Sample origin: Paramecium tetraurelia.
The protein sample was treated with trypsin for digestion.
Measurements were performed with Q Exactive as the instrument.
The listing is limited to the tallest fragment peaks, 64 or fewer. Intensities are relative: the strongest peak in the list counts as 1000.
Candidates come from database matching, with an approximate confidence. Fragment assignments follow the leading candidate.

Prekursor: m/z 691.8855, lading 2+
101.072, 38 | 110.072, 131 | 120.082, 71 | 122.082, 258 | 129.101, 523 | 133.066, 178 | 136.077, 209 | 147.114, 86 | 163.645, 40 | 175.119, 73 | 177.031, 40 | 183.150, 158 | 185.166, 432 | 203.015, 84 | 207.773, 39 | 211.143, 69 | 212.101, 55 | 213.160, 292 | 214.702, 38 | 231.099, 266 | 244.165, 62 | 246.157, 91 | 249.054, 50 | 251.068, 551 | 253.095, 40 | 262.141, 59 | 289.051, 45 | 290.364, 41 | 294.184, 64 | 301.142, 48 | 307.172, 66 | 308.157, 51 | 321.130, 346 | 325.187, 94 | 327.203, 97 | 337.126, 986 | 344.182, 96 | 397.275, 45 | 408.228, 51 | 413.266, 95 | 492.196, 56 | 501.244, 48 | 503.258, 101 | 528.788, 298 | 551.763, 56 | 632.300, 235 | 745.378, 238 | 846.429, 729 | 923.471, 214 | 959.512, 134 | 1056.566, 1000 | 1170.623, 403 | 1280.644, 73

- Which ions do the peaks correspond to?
  y1 +R (175.119); y2 +A (246.157); y4 +QE (503.258); y5 +E (632.300); y6 +I (745.378); y7 +T (846.429); y8 +L (959.512); y9 +P (1056.566); y9 2+ (528.788); y10 +N (1170.623); b2 +IV (213.160); b3 +N (327.203); a2 (185.166); int(PL-CO) (183.150); int(PL) (211.143); int(NP) (212.101); int(NPL) (325.187); int(TIE) (344.182); Imm-Q (101.072)

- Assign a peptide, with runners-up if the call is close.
  IVNPLTIEQEAR
Reliability: 0.99
Other contenders: n/a

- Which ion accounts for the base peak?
  At m/z 1056.566 the ion is y9, which denotes the last 9 residues (PLTIEQEAR), charge 1+.